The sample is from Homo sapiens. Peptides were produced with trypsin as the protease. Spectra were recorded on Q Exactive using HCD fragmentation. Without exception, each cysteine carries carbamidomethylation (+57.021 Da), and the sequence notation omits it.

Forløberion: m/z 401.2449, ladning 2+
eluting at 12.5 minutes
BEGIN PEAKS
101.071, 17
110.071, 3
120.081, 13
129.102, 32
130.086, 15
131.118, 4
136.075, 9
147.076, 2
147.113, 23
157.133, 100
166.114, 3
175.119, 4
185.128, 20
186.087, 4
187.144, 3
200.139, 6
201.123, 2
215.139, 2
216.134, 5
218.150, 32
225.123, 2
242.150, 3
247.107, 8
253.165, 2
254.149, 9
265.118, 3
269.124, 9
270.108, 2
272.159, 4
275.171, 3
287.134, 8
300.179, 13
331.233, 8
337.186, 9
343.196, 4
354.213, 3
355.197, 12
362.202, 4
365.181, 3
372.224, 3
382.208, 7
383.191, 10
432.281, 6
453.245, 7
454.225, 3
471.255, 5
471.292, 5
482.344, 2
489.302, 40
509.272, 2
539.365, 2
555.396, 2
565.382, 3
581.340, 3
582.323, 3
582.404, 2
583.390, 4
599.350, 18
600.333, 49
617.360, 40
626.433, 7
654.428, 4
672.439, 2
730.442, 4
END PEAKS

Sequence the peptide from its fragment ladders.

Charge 2+ and m/z 401.2449 put the neutral mass of the precursor at 800.475 Da.

y ladder as read from the C-terminus, with water plus a proton (19.018) as the base:
y1 147.113: +128.095 = K
y2 218.150: +71.037 = A
y3 331.233: +113.083 = L/I
y4 432.281: +101.048 = T
y5 489.302: +57.021 = G
y6 617.360: +128.058 = Q
y7 730.442: +113.082 = L/I
From the final y ion to the whole peptide (MH+): 71.04 = A

b ions read from the N-terminal end; the starting point is a proton (1.007):
b2 185.128: +184.121 = maybe A + L/I; order not shown
b? 471.255: +286.127 = a gap of unknown composition
Step from the last b ion to MH+ less water: 312.22 = tentatively R + R

Assigned peptide ALQGTIAK, theoretical mass 800.476 Da. The ladders do not distinguish L from I.

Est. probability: 99%
Identified fragments: imm. Q at 101.071; y1-H2O at 129.102; y1-NH3 at 130.086; y1 at 147.113; a2 at 157.133; b2 at 185.128; int(QG) at 186.087; int(TI-CO) at 187.144; y2-H2O at 200.139; y2-NH3 at 201.123; int(TI) at 215.139; y2 at 218.150; int(LQ) at 242.150; int(GTI-H2O) at 254.149; int(QGT-H2O) at 269.124; int(GTI) at 272.159; int(QGT) at 287.134; y6-H2O++ at 300.179; y3 at 331.233; int(GTIA) at 343.196; y4 at 432.281; b5-H2O at 453.245; b5-NH3 at 454.225; b5 at 471.255; y5-H2O at 471.292; y5 at 489.302; y6-H2O at 599.350; y6-NH3 at 600.333; y6 at 617.360; y7 at 730.442